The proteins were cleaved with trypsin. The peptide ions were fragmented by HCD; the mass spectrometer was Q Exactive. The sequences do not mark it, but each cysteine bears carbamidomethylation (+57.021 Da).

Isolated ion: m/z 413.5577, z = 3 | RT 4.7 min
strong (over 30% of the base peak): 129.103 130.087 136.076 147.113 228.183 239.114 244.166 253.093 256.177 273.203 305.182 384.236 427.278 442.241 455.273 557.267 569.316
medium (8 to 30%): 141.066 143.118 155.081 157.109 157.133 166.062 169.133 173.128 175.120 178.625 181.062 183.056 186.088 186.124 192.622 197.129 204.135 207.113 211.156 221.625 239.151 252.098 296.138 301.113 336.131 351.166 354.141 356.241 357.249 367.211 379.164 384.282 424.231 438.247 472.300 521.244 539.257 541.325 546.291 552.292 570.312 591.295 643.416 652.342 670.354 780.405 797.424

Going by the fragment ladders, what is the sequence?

Since the precursor at m/z 413.5577 has charge 3+, its neutral mass is 1237.651 Da.

y series, read from the C-terminus, starting from water plus a proton (19.018):
y1 147.113: +128.095 = K
y2 204.135: +57.022 = G
y3 305.182: +101.047 = T
y4 442.241: +137.059 = H
y5 557.267: +115.026 = D
y6 670.354: +113.087 = L/I
Mass difference, last y ion to MH+: 568.30 = an open gap

b ions: N-terminus first, starting mass one proton (1.007):
b2 256.177: +255.170 = a gap (could be R + V, in either order)
b3 384.236: +128.059 = Q
b4 455.273: +71.037 = A
b5 569.316: +114.043 = N
b7 797.424: +228.108 = a gap (could be D + L/I, or E + V, or M + P, in either order)

That gives [gap 255.170]QANLDHTGK; these steps do not settle the rest. L = Leu or Ile.

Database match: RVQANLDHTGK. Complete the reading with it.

RV accounts for the 255.170 gap (calc. 255.170).
Peptide mass: 1237.653 Da (calculated).

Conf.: near certain
Annotation: 129.103: y1-18, 130.087: y1-17, 147.113: y1, 186.088: internal AN, 186.124: y2-18, 192.622: b3^2, 204.135: y2, 221.625: y4^2, 228.183: a2, 239.114: internal HT, 239.151: b2-17, 253.093: internal DH, 256.177: b2, 296.138: internal HTG, 305.182: y3, 336.131: internal DHT-18, 354.141: internal DHT, 356.241: a3, 367.211: b3-17, 384.236: b3, 424.231: y4-18, 427.278: a4, 438.247: b4-17, 442.241: y4, 455.273: b4, 539.257: y5-18, 541.325: a5, 552.292: b5-17, 557.267: y5, 569.316: b5, 652.342: y6-18, 670.354: y6, 780.405: b7-17, 797.424: b7